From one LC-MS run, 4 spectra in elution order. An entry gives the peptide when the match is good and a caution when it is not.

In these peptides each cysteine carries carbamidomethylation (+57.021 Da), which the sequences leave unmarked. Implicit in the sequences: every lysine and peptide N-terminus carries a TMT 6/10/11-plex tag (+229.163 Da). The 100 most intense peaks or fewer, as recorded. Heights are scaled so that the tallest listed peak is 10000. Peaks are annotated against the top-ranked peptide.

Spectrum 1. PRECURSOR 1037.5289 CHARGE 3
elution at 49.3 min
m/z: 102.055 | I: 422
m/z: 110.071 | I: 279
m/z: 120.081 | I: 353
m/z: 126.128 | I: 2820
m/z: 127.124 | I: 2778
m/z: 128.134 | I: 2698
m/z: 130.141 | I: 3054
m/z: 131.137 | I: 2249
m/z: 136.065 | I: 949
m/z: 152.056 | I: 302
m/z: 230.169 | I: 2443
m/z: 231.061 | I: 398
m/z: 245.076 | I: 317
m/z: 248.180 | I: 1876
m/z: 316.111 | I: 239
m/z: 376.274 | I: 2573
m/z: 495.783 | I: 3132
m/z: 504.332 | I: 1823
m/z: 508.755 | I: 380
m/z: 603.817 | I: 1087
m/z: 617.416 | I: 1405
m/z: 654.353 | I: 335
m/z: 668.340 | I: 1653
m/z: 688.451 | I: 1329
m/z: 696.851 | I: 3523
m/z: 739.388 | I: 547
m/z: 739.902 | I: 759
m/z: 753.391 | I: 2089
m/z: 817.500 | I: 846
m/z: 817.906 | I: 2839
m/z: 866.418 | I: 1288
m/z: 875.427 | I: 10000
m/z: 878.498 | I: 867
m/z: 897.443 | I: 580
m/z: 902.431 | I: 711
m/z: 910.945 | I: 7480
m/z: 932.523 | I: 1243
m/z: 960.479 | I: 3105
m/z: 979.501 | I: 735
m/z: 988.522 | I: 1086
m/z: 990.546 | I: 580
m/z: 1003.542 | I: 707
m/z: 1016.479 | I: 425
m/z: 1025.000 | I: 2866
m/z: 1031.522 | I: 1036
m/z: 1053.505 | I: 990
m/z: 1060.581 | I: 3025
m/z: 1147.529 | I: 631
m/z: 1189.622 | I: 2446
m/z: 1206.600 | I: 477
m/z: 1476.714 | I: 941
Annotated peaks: 102.055 (E immonium) | 126.128 (tag reporter) | 127.124 (tag reporter) | 128.134 (tag reporter) | 130.141 (tag reporter) | 131.137 (tag reporter) | 230.169 (tag ion) | 245.076 (internal-ED) | 316.111 (internal-EEG) | 376.274 (y1) | 495.783 (b5(2+)) | 504.332 (y2) | 603.817 (b7(2+)) | 617.416 (y3) | 668.340 (b8(2+)) | 688.451 (y4) | 696.851 (b9(2+)) | 753.391 (b10(2+)) | 817.500 (y5) | 817.906 (b11(2+)) | 866.418 (b12-H2O(2+)) | 875.427 (b12(2+)) | 902.431 (b13-NH3(2+)) | 910.945 (b13(2+)) | 932.523 (y6) | 960.479 (b14(2+)) | 1016.479 (b15-NH3(2+)) | 1025.000 (b15(2+)) | 1053.505 (b16(2+)) | 1060.581 (y8) | 1189.622 (y9)
Ranked matches:
* SKSNDSEEGLEDAVEGADEALQK picked at isotope +2 - 0.99

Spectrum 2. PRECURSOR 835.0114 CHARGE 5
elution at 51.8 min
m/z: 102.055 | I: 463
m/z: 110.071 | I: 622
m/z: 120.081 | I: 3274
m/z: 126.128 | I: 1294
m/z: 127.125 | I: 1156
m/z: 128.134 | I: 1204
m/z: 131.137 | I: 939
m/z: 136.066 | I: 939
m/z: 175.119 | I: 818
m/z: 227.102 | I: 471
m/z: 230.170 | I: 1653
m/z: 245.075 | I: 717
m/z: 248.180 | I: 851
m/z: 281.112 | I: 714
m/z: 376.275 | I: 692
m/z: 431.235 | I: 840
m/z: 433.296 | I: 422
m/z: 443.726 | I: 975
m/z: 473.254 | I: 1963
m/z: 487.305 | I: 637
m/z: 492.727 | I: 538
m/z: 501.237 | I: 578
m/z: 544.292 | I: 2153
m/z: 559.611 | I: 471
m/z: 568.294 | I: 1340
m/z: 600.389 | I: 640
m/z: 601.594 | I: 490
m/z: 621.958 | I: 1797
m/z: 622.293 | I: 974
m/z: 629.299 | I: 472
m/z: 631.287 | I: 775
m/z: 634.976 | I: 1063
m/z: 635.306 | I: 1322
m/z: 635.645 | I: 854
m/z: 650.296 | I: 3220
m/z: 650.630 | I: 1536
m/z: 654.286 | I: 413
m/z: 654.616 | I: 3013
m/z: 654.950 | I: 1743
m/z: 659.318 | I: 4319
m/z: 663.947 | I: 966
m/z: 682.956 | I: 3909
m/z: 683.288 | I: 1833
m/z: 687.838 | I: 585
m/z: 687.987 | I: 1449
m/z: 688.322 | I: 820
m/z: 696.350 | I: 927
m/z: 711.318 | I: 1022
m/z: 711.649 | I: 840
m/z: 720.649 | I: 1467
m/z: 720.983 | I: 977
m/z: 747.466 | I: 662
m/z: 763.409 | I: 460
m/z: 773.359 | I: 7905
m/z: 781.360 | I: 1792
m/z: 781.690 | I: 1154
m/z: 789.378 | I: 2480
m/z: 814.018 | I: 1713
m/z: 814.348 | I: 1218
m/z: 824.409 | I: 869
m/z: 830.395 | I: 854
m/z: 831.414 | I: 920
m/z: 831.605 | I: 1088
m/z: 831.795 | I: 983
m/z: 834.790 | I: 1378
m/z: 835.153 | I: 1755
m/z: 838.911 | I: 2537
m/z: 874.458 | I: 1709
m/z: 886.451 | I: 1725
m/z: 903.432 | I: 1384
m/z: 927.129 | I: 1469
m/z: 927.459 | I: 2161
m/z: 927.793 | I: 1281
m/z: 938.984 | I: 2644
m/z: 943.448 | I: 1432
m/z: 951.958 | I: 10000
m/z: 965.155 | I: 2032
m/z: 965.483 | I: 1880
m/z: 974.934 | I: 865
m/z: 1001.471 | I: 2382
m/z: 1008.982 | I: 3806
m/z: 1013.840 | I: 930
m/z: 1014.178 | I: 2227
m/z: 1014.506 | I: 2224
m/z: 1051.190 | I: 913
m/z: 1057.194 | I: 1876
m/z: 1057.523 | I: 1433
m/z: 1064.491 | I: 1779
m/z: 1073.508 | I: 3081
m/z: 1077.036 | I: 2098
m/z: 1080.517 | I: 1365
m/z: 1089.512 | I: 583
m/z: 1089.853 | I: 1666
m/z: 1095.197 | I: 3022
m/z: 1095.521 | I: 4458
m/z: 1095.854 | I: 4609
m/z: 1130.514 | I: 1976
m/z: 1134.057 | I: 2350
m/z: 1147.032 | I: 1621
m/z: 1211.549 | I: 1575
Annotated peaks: 102.055 (E immonium) | 110.071 (H immonium) | 120.081 (F immonium) | 126.128 (tag reporter) | 127.125 (tag reporter) | 128.134 (tag reporter) | 131.137 (tag reporter) | 175.119 (y1) | 227.102 (internal-PE) | 230.170 (tag ion) | 245.075 (internal-DE) | 431.235 (y3) | 473.254 (b3) | 487.305 (internal-KE) | 544.292 (b4) | 559.611 (y13(3+)) | 568.294 (y4) | 600.389 (internal-LKE) | 634.976 (y15(3+)) | 635.306 (y15(3+) M+1) | 635.645 (y15(3+) M+2) | 654.286 (y10-NH3(2+)) | 659.318 (b5) | 696.350 (y5) | 773.359 (b6) | 789.378 (y12(2+)) | 824.409 (y6) | 830.395 (y13-NH3(2+)) | 838.911 (y13(2+)) | 874.458 (b12(2+)) | 886.451 (b7) | 903.432 (y14(2+)) | 927.129 (y20(3+)) | 927.459 (y20(3+) M+1) | 927.793 (y20(3+) M+2) | 938.984 (b13(2+)) | 943.448 (y15-NH3(2+)) | 951.958 (y15(2+)) | 1001.471 (b8) | 1008.982 (y16(2+)) | 1013.840 (y22(3+)) | 1014.178 (y22(3+) M+1) | 1014.506 (y22(3+) M+2) | 1064.491 (y17-H2O(2+)) | 1073.508 (y17(2+)) | 1077.036 (b15(2+)) | 1080.517 (y8) | 1095.197 (y24(3+)) | 1130.514 (b9) | 1134.057 (b16(2+)) | 1147.032 (y18(2+)) | 1211.549 (y19(2+))
Ranked matches:
* GGEADNLDEFLKEFENPEVPREDQQQQHQQR picked at isotope +2 - 0.99

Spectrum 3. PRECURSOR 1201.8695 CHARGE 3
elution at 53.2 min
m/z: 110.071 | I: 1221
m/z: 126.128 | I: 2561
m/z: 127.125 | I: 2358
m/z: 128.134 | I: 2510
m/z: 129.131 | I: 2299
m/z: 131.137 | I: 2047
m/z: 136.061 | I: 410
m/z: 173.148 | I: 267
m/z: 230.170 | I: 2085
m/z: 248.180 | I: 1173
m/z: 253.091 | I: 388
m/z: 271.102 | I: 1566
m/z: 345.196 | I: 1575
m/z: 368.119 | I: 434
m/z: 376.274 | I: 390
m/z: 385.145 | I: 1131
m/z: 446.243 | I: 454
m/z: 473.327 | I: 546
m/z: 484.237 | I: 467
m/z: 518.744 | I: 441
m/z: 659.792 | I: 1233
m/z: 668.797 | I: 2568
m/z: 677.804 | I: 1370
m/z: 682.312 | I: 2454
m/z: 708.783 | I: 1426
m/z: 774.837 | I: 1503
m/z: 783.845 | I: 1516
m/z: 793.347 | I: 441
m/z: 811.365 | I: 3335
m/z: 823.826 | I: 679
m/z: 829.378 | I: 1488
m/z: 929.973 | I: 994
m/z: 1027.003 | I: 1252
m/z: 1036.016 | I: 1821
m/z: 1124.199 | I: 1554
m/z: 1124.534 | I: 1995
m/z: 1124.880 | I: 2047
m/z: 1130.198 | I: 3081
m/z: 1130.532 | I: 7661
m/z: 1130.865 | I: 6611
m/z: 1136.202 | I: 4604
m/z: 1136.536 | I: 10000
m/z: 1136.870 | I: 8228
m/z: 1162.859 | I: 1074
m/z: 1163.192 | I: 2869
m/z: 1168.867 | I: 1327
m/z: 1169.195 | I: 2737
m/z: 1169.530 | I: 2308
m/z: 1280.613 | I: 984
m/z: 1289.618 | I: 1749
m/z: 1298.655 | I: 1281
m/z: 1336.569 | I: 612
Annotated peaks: 110.071 (H immonium) | 126.128 (tag reporter) | 127.125 (tag reporter) | 128.134 (tag reporter) | 129.131 (tag reporter) | 131.137 (tag reporter) | 230.170 (tag ion) | 253.091 (y2-H2O) | 271.102 (y2) | 345.196 (b1) | 368.119 (y3-NH3) | 385.145 (y3) | 446.243 (b2) | 484.237 (b6(2+)) | 518.744 (b7-H3PO4(2+)) | 682.312 (y6) | 793.347 (b5-H2O) | 811.365 (b5) | 823.826 (b13-H3PO4(2+)) | 829.378 (y7) | 1168.867 (precursor-H3PO4(3+)) | 1169.195 (precursor-H3PO4(3+) M+1) | 1169.530 (precursor-H3PO4(3+) M+2)
Ranked matches:
* DTYSDRS[Phospho]GSSS[Phospho]PDSEITELKFPSINHD picked at isotope +1 - 0.25
* DTYSDRSGSSS[Phospho]PDS[Phospho]EITELKFPSINHD picked at isotope +1 - 0.10
* DTYSDRS[Phospho]GSSSPDS[Phospho]EITELKFPSINHD picked at isotope +1 - 0.10
* DTYSDRSGS[Phospho]SS[Phospho]PDSEITELKFPSINHD picked at isotope +1 - 0.05

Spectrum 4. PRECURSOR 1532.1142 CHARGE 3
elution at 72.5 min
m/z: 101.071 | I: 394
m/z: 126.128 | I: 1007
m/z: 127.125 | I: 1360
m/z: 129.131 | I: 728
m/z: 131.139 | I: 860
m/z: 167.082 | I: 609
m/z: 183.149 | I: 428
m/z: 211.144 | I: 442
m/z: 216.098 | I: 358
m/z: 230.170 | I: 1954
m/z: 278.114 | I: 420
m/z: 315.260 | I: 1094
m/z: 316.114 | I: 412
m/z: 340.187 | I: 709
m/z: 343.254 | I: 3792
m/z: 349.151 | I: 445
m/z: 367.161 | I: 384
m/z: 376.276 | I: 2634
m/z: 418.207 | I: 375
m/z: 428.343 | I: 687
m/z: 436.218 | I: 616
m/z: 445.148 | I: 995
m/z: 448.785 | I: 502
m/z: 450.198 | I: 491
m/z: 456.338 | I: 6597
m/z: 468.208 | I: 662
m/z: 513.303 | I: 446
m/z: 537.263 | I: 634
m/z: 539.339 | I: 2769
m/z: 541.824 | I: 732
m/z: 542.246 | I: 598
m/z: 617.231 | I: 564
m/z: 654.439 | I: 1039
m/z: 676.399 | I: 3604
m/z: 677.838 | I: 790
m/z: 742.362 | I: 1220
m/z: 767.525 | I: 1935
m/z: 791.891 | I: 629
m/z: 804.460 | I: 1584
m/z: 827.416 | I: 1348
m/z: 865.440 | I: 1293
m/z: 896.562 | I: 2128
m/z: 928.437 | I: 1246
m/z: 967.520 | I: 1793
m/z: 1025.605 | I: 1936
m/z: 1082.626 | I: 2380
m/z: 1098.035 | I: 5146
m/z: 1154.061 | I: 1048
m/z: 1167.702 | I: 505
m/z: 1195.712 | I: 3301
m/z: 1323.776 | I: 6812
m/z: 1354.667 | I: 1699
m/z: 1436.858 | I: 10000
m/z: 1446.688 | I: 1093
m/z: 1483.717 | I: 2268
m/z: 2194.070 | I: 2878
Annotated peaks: 101.071 (Q immonium) | 126.128 (tag reporter) | 127.125 (tag reporter) | 129.131 (tag reporter) | 131.139 (tag reporter) | 183.149 (internal-IP-CO) | 211.144 (internal-IP) | 216.098 (internal-SQ) | 230.170 (tag ion) | 278.114 (internal-NY) | 315.260 (a1) | 316.114 (internal-EEG) | 340.187 (internal-PLE) | 343.254 (b1) | 376.276 (y1) | 428.343 (a2) | 456.338 (b2) | 539.339 (y2) | 542.246 (internal-PLESD) | 654.439 (b4) | 676.399 (y3) | 677.838 (y8(2+)) | 742.362 (y9(2+)) | 767.525 (b5) | 791.891 (y10(2+)) | 804.460 (y4) | 827.416 (y11(2+)) | 896.562 (b6) | 928.437 (y13(2+)) | 967.520 (y5) | 1025.605 (b7) | 1082.626 (b8) | 1098.035 (y16(2+)) | 1195.712 (b9) | 1323.776 (b10) | 1354.667 (y8) | 1436.858 (b11) | 1483.717 (y9)
Ranked matches:
* IIPTLEEGLQLPS[Phospho]PTATSQLPLESDAVECLNYQHYK picked at isotope +1 - 0.60
* IIPTLEEGLQLPSPTATS[Phospho]QLPLESDAVECLNYQHYK picked at isotope +1 - 0.20
* IIPTLEEGLQLPSPT[Phospho]ATSQLPLESDAVECLNYQHYK picked at isotope +1 - 0.10
* IIPTLEEGLQLPSPTAT[Phospho]SQLPLESDAVECLNYQHYK picked at isotope +1 - 0.10

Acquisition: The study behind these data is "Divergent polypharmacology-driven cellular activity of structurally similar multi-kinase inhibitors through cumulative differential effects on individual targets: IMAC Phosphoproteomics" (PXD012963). The analysed material came from Homo sapiens. The study compares two structurally related multi-kinase inhibitors, foretinib and cabozantinib, in lung cancer cells to explain their different anticancer activity. This dataset holds IMAC phosphoproteomics of H1155 cells treated with either drug or DMSO in duplicate, with all six samples combined in one TMT 6-plex pool and split into fractions. Sample conditions: strain: NCI-H1155; material: cells; health: lung cancer cell line; dose: 1 µM; time: 3 h; extract: IMAC phosphopeptide enrichment; tmt channels: DMSO vehicle, foretinib, cabozantinib (duplicates each). Proteolysis was carried out with trypsin. The data come from Q Exactive.